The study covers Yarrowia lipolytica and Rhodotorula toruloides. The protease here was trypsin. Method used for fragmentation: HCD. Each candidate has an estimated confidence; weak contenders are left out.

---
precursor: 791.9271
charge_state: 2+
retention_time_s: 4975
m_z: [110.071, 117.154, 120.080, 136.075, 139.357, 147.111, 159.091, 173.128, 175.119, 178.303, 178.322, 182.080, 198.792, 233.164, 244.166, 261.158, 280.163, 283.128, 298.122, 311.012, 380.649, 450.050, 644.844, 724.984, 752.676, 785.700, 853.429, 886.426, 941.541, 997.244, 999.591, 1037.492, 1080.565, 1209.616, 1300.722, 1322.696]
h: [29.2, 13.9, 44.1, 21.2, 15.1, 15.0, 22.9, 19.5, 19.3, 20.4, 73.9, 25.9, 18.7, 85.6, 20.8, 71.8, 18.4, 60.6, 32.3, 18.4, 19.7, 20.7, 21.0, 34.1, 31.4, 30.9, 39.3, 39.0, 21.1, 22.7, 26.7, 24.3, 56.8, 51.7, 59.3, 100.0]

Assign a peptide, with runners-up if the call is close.
IFLENIIRDSVTY, very strong, 99%

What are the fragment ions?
[(120.08, "immonium F"), (136.08, "immonium Y"), (182.08, "y1"), (233.16, "a2"), (261.16, "b2"), (283.13, "y2"), (853.43, "y7"), (999.59, "b8"), (1080.57, "y9"), (1209.62, "y10"), (1300.72, "b11"), (1322.70, "y11")]

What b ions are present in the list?
b2, b8 and b11.

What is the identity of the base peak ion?
m/z 1322.696: y11, the last 11 residues (LENIIRDSVTY), charge 1+.

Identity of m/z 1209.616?
m/z 1209.616 represents y10, namely the last 10 residues (ENIIRDSVTY), charge 1+.

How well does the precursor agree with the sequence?
The error is -0.4 ppm, given a calculated m/z of 791.9274.